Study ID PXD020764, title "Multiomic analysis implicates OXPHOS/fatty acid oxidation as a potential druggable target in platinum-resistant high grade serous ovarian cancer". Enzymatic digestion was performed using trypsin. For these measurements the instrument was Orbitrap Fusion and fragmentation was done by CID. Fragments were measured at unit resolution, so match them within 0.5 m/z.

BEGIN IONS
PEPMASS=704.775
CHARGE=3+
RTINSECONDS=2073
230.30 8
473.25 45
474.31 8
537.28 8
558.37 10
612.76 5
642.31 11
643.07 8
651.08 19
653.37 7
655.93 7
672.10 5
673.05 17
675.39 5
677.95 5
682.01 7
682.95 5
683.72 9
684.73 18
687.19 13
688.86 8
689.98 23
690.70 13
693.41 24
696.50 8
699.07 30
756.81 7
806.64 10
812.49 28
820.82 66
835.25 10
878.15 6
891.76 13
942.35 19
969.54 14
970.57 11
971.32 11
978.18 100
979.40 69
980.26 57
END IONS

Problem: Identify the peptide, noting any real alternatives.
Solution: [TMT6plex]-TISK[TMT6plex]ARGQPLEPK[TMT6plex]
Chance of being right: 0.99

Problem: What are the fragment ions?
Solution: 473.25 = y2, 812.49 = y5, 612.76 = y9++, 835.25 = y11++, 891.76 = y12++, 558.37 = b6++, 651.08 = b8++, 820.82 = b11++, 690.70 = b9-H2O++, 699.07 = precursor-H2O+++, 474.31 = y2 M+1

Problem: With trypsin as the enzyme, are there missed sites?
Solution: Yes, 2; the enzyme did not cut after K4 and R6.

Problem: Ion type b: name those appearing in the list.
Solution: b6, b8 and b11.